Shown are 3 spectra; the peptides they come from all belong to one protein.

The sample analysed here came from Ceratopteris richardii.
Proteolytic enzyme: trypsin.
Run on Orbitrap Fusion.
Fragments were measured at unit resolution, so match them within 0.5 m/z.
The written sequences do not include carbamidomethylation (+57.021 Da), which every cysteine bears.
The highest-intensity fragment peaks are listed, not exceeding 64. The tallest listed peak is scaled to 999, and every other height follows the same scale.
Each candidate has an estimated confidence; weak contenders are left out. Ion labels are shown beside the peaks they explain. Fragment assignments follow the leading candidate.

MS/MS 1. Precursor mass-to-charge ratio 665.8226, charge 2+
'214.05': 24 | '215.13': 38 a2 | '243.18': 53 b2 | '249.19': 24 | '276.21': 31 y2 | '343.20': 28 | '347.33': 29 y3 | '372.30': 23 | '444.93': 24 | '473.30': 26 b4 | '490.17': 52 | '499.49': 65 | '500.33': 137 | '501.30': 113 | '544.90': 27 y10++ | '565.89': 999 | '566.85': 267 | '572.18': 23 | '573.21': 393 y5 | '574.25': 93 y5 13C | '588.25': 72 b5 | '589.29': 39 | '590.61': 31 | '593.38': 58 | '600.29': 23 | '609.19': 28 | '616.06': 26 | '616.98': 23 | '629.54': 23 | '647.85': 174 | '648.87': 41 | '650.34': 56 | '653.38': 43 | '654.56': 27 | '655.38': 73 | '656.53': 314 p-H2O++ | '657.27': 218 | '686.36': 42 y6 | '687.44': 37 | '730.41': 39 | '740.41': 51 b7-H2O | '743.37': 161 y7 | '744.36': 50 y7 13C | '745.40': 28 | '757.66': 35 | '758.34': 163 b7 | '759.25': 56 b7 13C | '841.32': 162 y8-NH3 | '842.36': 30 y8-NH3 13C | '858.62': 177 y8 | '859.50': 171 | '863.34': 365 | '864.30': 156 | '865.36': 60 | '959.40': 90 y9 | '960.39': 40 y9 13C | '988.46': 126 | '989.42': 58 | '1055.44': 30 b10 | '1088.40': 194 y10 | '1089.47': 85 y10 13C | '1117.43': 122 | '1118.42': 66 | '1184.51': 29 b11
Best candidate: LEETDGLPEAEK (99%)

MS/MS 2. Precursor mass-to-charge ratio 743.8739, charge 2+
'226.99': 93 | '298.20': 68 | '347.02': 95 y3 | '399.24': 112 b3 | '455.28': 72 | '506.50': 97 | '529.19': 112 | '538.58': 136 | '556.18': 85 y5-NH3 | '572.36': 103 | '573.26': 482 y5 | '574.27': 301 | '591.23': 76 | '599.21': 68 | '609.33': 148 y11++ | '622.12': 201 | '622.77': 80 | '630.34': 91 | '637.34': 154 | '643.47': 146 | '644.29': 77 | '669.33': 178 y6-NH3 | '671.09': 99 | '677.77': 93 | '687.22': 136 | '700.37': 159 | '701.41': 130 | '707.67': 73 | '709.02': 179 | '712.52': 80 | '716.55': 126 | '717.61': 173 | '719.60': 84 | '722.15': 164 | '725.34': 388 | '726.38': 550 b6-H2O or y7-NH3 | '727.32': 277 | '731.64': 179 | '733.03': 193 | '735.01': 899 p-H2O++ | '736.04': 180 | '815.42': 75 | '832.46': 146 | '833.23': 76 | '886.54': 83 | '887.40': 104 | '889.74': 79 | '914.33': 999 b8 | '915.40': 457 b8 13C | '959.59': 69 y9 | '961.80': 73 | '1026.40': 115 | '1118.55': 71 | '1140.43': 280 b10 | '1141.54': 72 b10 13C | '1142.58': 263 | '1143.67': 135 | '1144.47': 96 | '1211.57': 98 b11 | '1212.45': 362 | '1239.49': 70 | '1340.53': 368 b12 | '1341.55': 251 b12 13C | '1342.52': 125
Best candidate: RLEETDGLPEAEK (99%)

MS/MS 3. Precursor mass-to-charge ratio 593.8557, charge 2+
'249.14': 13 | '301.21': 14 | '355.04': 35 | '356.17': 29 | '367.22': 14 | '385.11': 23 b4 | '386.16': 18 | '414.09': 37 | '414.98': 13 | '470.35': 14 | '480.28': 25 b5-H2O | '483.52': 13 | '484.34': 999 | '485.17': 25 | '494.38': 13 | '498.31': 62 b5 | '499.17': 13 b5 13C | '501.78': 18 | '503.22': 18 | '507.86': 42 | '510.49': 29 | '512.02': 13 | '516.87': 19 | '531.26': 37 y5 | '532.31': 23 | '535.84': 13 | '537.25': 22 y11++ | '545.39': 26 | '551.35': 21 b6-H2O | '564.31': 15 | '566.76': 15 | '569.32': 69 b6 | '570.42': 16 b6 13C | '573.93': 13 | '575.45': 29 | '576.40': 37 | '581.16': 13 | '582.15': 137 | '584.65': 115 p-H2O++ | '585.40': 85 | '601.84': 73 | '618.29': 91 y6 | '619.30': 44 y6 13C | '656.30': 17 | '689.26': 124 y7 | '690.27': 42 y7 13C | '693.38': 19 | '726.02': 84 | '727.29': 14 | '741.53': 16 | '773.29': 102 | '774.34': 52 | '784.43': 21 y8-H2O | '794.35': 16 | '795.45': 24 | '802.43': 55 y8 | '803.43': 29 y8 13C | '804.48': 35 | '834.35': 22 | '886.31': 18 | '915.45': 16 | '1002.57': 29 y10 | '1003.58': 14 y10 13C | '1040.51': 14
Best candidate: IASLLASPSTVK (99%)

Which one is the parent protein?
fructose-bisphosphatase (KP509_15G024400, A0A8T2T5I1).

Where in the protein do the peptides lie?
IASLLASPSTVK (105-116), RLEETDGLPEAEK (205-217), LEETDGLPEAEK (206-217).

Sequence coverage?
6% of the protein: 25 of 408 residues.